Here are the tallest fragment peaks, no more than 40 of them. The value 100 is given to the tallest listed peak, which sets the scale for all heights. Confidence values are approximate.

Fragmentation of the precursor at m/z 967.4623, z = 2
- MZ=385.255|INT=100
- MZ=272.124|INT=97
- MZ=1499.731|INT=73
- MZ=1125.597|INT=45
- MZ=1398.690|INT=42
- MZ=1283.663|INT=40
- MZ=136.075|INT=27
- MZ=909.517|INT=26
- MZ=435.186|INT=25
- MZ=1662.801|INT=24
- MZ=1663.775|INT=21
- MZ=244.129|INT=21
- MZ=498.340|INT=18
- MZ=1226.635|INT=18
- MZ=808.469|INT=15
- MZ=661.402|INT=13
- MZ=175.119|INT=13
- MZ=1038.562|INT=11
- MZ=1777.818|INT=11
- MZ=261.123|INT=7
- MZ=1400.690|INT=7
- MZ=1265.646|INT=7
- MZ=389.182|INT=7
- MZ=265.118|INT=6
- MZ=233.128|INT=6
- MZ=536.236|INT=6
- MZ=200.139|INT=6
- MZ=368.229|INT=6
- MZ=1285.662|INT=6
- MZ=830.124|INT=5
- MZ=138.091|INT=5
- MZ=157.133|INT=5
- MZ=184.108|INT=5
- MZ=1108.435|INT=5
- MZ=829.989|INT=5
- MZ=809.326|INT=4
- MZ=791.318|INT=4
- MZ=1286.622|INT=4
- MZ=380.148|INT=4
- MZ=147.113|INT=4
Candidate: [+57.0215]-VDYTDGTSETFYIPLR
Assignment confidence: favoured
Competing matches: VD[+57.0215]YTDGTSETFYIPLR (outside chance)
The site of the modification is ambiguous.
Measured neutral mass: 1932.910 Da
Peaks accounted for for the leading candidate:
- 175.119: y1
- 385.255: y3
- 498.340: y4
- 661.402: y5
- 808.469: y6
- 909.517: y7
- 1038.562: y8
- 1125.597: y9
- 1226.635: y10
- 1283.663: y11
- 1398.690: y12
- 1499.731: y13
- 1662.801: y14
- 1777.818: y15
- 272.124: b2
- 435.186: b3
- 536.236: b4
- 809.326: b7
- 368.229: y3-NH3
- 1265.646: y11-H2O
- 791.318: b7-H2O
- 1108.435: b10-H2O
- 244.129: a2
- 265.118: int YT
- 380.148: int DYT
- 136.075: Y immonium

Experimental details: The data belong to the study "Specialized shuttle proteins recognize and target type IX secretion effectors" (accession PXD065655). Species: Flavobacterium johnsoniae. Experimental condition: strain: CJ1827 (streptomycin-resistant derivative of ATCC 17061); material: cell lysate; medium: Casitone Yeast Extract (CYE); extract: anti-GFP co-immunoprecipitation after DSSO cross-linking. Digestion protease: trypsin. Measured on Q Exactive Plus. Peaks come from MaxQuant's processed lists, in which most multiply charged fragments are given as 1+.